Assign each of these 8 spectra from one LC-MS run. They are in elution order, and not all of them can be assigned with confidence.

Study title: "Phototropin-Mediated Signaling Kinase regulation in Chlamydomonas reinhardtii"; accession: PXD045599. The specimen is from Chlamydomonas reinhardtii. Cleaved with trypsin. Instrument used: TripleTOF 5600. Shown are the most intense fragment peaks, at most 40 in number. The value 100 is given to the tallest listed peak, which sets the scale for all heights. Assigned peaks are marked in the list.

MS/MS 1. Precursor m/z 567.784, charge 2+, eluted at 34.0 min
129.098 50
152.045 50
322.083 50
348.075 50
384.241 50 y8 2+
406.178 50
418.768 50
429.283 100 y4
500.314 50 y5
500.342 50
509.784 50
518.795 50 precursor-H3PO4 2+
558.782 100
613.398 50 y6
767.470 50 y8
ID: EAS(+79.97)PGLAPGKK
Estimated probability: 90%
Close rivals: none in contention
Backbone bonds with an ion: 4 of 10
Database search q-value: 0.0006
Protein: DEAD-box ATP-dependent RNA helicase 21 (CHLRE_13g592150v5, A0A2K3D159)
Position in protein: 139-149
Organism: Chlamydomonas reinhardtii

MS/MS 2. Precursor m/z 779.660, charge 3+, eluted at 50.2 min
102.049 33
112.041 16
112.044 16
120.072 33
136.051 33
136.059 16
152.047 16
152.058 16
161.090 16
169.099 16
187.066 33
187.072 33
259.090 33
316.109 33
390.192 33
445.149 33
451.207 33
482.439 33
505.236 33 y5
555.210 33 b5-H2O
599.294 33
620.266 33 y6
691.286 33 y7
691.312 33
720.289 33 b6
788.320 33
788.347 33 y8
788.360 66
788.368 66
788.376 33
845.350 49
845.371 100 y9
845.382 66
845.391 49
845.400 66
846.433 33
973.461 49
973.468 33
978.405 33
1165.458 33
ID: QEEADFEEGEEAGAGPADDGGEK
Estimated probability: 60%
Close rivals: none in contention

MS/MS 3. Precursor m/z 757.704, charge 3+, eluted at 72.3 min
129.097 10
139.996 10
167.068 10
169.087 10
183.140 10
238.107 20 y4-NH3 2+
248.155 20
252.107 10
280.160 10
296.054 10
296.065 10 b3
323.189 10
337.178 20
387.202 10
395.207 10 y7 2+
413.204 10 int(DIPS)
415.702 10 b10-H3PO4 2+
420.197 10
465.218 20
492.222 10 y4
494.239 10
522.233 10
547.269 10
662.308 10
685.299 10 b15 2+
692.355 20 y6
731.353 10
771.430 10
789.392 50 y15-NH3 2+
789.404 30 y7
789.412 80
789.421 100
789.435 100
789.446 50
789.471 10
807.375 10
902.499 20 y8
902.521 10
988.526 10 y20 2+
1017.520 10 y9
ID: GAS(+79.97)PAVGGHNVGGLDIPSLDETK
Estimated probability: 90%
Close rivals: none in contention
Backbone bonds with an ion: 6 of 22
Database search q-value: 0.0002
Protein: PF6 protein (CHLRE_10g434400v5, Q9ATK5)
Position in protein: 2254-2276
Organism: Chlamydomonas reinhardtii

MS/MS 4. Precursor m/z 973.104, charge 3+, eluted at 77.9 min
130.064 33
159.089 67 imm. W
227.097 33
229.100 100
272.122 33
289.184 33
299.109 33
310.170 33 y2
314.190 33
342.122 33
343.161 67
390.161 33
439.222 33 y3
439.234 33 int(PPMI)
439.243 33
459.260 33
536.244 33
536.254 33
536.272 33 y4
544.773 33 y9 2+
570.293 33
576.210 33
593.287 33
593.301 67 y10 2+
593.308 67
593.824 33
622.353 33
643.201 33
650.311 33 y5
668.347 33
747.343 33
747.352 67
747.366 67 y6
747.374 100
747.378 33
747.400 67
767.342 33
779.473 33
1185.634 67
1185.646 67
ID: KPEDWDDEEDGTWEPPMIPNPEYK
Estimated probability: 90%
Close rivals: none in contention
Backbone bonds with an ion: 7 of 23
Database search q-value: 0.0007
Protein: Calreticulin (Q9STD3)
Position in protein: 253-276
Organism: Chlamydomonas reinhardtii

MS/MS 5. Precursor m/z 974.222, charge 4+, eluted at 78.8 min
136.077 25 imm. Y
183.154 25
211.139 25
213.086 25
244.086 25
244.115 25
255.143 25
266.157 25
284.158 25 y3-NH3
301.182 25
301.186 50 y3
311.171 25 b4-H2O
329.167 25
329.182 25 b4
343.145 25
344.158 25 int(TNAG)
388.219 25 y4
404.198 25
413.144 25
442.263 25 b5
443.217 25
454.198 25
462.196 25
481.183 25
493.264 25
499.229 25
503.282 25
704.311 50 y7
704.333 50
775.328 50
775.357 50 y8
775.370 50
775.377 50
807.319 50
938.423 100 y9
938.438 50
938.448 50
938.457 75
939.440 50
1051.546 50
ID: LSGAIYDAGDAVDIPDTNAGLNGATATSNPLYADSNSGPK
Estimated probability: 60%
Close rivals: none in contention

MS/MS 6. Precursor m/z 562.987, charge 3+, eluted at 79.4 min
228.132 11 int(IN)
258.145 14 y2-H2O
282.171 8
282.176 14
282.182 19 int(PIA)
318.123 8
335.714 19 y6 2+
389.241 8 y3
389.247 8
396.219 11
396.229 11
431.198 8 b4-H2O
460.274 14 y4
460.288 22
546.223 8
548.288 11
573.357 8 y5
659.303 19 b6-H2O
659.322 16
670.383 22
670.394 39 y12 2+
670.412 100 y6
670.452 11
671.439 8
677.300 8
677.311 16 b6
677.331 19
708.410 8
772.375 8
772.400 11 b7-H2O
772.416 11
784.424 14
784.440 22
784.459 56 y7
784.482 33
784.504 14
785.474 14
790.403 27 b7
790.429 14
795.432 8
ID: ISM(+15.99)TVELINPIAIEK
Estimated probability: 99%
Close rivals: none in contention
Backbone bonds with an ion: 8 of 14
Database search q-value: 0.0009
Protein: Elongation factor Tu, chloroplastic (tufA, P17746)
Position in protein: 381-395
Organism: Chlamydomonas reinhardtii

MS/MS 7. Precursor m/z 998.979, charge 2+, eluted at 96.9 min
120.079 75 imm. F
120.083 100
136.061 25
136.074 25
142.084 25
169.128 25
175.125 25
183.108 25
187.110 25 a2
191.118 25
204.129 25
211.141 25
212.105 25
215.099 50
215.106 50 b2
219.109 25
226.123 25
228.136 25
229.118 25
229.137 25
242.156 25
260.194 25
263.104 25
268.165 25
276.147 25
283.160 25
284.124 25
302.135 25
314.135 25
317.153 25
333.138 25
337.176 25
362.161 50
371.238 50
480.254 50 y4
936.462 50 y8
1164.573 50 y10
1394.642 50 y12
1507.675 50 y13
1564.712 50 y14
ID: DVFAGIDDDINDQVEFGK
Estimated probability: 90%
Close rivals: none in contention
Backbone bonds with an ion: 7 of 17
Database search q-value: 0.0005
Protein: Photosystem II CP47 reaction center protein (psbB, P37255)
Position in protein: 477-494
Organism: Chlamydomonas reinhardtii

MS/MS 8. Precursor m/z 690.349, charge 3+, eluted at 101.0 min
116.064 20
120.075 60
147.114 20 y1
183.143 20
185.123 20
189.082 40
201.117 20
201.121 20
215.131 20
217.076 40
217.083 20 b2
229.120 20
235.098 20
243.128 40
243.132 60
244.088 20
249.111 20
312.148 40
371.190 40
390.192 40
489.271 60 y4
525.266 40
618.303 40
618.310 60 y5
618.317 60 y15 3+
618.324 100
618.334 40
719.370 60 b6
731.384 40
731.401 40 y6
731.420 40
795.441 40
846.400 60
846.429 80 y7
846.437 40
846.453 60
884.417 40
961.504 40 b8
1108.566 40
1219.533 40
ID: DTIEFLLEDFDIENEVK
Estimated probability: 99%
Close rivals: none in contention
Backbone bonds with an ion: 8 of 16
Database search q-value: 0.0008